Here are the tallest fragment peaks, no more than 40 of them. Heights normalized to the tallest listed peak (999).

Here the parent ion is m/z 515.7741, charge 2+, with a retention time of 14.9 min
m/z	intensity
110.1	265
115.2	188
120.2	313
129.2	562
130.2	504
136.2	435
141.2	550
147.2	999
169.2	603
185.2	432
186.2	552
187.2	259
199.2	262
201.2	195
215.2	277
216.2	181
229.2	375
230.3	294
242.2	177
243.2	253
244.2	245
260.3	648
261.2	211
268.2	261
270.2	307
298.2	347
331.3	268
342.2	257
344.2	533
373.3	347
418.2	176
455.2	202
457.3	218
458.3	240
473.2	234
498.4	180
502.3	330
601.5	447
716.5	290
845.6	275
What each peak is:
y1: 147.2
y2: 260.3
y3: 373.3
y4: 502.3
y5: 601.5
y6: 716.5
y7: 845.6
b2: 186.2
y1-H2O: 129.2
y2-H2O: 242.2
y2-NH3: 243.2
b2-NH3: 169.2
b3-NH3: 298.2
Likeliest peptide: ANEDVEIIK
Match confidence: 99%
Modified residues: none | Molecular formula: C44H75N11O17 | Calculated monoisotopic mass: 1029.5342 Da | Intensity explained: 43% | Bonds covered: 7 of 8 | Source protein: Protein disulfide-isomerase (LOC409911, A0A7M7TFL1) | Location: 410-418 | Precursor neutral mass: 1029.534 Da | Termini: one end was not made by the enzyme | Residues the ladder does not order: A1-N2

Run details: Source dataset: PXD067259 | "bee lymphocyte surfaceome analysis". Species: Apis mellifera. The sample: material: hemocytes; extract: cell-surface tryptic shaving peptides. Digestion of the proteins employed trypsin. For these measurements the instrument was Orbitrap Exploris 240 and fragmentation was done by HCD. Fragment tolerance: 0.5 m/z.